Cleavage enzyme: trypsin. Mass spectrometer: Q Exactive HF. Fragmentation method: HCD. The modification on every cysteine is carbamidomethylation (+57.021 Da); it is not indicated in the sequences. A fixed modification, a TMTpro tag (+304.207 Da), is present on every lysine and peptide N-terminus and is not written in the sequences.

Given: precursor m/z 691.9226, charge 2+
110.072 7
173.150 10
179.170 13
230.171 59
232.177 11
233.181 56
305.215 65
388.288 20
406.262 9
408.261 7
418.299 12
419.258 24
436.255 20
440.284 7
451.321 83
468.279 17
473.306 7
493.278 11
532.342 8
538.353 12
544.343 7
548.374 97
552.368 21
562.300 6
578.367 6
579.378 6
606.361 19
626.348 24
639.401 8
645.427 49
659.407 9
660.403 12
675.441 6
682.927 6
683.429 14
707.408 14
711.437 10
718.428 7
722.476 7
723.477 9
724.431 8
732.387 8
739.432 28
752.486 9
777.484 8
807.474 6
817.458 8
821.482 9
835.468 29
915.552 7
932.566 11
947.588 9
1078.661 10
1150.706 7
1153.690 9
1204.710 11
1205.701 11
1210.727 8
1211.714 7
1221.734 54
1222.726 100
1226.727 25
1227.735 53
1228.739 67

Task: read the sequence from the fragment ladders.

Precursor record: m/z 691.9226 | charge 2+ | neutral mass 1381.831 Da.

Beginning at water plus a proton (19.018), read the y ions from the C-terminus:
y1 451.321: +432.303 = K(+304.21)
y2 548.374: +97.053 = P
y4 777.484: +229.110 = possibly Q + T (order not shown)
y6 947.588: +170.104 = possibly A + V, or G + L/I (order not shown)
From: last y ion; to: whole peptide (MH+); difference: 435.25 = M with the terminal +304.21

The b series goes from the N-terminus, and its starting value is a proton (1.007):
b1 436.255: +435.248 = M with the terminal +304.21
b2 493.278: +57.023 = G
b3 606.361: +113.083 = L/I
b4 707.408: +101.047 = T
b5 835.468: +128.060 = Q
Delta (MH+ - H2O - last b): 529.36 = possibly K(+304.21) + P (order not shown)

MGLTQPK matches; calculated mass 1381.825 Da. Note that the steps do not separate L from I.

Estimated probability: 98%
Peak assignments: y1 +K (451.321); y2 +P (548.374); y4 +TQ (777.484); y6 +GL (947.588); b1 +M (436.255); b2 +G (493.278); b3 +L (606.361); b4 +T (707.408); b5 +Q (835.468); y3-NH3 (659.407); b5-H2O (817.458); a1 (408.261); a3 (578.367); a5 (807.474); intact tag (305.215)